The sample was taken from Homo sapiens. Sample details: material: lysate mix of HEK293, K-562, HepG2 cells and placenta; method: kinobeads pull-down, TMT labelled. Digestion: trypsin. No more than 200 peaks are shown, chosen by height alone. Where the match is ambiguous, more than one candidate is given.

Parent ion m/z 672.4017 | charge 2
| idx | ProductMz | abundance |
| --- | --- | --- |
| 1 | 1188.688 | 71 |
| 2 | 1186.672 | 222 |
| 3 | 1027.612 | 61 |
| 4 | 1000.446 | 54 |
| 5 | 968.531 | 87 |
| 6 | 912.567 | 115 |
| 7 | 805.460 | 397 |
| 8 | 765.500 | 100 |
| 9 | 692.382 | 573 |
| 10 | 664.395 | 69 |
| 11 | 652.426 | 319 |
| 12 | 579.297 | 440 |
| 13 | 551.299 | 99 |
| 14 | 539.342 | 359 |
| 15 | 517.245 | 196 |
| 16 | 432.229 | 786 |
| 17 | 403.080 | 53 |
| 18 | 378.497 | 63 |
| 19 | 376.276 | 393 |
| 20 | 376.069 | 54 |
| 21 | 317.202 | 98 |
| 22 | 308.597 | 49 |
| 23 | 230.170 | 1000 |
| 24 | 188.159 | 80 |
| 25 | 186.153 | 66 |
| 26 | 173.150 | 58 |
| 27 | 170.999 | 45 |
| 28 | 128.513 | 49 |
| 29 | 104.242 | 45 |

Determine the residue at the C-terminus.
K, lysine.

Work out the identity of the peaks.
230.170 intact tag, 317.202 b1, 376.276 y1, 432.229 b2, 539.342 y2, 551.299 a3, 579.297 b3, 652.426 y3, 692.382 b4, 765.500 y4, 805.460 b5, 912.567 y5, 968.531 b6, 1027.612 y6

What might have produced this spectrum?
(+229.16)-SDFLLYK(+229.16)
Certainty: 99%

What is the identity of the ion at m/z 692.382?
The ion observed at m/z 692.382 is b4. It represents the first 4 residues (SDFL), charge 1+.

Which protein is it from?
Cathepsin B (CTSB, P07858), residues 257 to 263.

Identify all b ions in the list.
b1, b2, b3, b4, b5 and b6.